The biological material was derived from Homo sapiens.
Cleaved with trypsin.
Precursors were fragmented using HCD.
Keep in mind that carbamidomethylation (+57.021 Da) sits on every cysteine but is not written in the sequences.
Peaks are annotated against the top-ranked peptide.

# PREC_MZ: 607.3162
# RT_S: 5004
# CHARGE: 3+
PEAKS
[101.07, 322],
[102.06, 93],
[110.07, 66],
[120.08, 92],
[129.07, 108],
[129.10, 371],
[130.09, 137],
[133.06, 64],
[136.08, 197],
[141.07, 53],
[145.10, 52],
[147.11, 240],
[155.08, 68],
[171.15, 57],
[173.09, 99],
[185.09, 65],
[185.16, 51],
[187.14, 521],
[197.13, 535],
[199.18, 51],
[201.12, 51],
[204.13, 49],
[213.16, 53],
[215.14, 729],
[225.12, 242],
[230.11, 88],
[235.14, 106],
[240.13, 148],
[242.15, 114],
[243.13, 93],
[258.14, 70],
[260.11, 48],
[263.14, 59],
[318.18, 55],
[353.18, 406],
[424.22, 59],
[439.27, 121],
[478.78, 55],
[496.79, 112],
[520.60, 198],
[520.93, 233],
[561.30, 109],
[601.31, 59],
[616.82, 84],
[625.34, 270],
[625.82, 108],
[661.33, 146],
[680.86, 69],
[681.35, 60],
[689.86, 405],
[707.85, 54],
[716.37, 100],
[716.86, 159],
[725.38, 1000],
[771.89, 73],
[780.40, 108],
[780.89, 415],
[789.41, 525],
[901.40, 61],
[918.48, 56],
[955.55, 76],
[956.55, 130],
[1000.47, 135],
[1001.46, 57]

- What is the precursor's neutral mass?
  1818.927 Da, i.e. (m/z − 1.00728) × 3.

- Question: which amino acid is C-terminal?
  Lysine, K.

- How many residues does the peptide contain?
  The peptide is 15 residues long.

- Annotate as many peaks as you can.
  Q immonium = 101.07, a1 = 102.06, F immonium = 120.08, y1-H2O = 129.10, y1-NH3 = 130.09, y1 = 147.11, a2 = 215.14, b2-H2O = 225.12, LQ internal = 242.15, b2 = 243.13, b3-H2O = 353.18, b4-H2O = 424.22, y7++ = 439.27, y8++ = 496.79, y9++ = 561.30, p-H2O+++ = 601.31, y10-NH3++ = 616.82, y10++ = 625.34, y11-NH3++ = 681.35, y11++ = 689.86, y12-H2O++ = 716.37, y12++ = 725.38, y13-H2O++ = 780.40, y13-NH3++ = 780.89, y13++ = 789.41

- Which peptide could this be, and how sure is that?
  ELQAEQEDRALRSFK
Chance of being right: 99%

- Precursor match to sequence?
  m/z (calc) = 607.3148; error = +2.4 ppm.

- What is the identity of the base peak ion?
  The signal at m/z 725.38 is annotated y12++: the last 12 residues (AEQEDRALRSFK), charge 2+.

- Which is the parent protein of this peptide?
  Vigilin (HDLBP, Q00341), residues 1040 to 1054.

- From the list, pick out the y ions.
  y1, y7, y8, y9, y10, y11, y12 and y13.